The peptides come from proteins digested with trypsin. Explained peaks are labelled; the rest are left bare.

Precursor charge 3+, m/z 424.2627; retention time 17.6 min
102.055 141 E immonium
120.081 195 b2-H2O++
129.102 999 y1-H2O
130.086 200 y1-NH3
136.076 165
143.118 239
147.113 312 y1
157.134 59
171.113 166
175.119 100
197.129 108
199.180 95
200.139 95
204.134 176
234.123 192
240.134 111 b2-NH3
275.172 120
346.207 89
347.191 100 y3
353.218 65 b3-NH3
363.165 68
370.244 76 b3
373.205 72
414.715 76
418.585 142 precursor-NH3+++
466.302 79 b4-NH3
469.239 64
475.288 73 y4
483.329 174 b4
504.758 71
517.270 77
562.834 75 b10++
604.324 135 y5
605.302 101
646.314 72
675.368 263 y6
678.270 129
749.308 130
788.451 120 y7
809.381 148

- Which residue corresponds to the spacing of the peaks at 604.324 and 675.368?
  A difference of 71.044 is observed; it matches alanine (A), residue mass 71.037.

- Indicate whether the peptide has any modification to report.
  No, there is none to report.

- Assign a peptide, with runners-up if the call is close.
  - KQLLLAEKAEK: near certain, 99%
Apparently also in the isolation window: NFAKYEGNAAGK, 3+, precursor 423.88. Ions: y2 (204.13); y3 (275.17); y4 (346.21); y6 (517.27); y7 (646.31); y8 (809.38)